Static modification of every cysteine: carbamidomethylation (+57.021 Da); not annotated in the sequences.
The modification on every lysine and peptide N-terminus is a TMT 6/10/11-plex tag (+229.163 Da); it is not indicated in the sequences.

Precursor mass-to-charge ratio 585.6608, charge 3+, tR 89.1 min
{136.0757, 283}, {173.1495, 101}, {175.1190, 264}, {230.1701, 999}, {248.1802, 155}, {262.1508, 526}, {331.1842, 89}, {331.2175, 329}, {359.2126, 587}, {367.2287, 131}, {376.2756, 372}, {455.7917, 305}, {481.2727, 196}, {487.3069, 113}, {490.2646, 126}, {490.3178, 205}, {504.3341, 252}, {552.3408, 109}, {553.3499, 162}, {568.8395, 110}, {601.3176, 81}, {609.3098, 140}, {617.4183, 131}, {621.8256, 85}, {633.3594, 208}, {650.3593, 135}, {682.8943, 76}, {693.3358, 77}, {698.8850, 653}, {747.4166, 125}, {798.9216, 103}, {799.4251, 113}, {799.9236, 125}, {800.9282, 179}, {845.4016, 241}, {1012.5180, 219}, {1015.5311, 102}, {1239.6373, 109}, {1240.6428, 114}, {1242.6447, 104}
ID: EPPKPEQ(deam)VESR - 0.99
Mods: deamidation on Q7 | Chemical formula: C71[13C]8H129N17[15N]2O25 | Monoisotopic mass: 1753.9616 Da | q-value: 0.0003 | From protein: Perilipin-3 (PLIN3, O60664)
Peak assignments: 230.1701 intact tag, 698.8850 y10++, 359.2126 b1, 262.1508 y2, 331.2175 a1, 455.7917 b4++, 175.1190 y1, 845.4016 y7, 633.3594 b7++, 650.3593 y9++, 490.2646 y4, 747.4166 b9++, 568.8395 b6++, 682.8943 b8++

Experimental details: Taxonomy: Homo sapiens. Sample details: material: lung tissue; clinical group: never-smoker lung adenocarcinoma without EGFR or ALK alteration; extract: tryptic peptides, high-pH reversed-phase fraction, global proteome; fraction: 10. Digestion enzyme: trypsin. Instrument used: Q Exactive. Fragmentation used: HCD.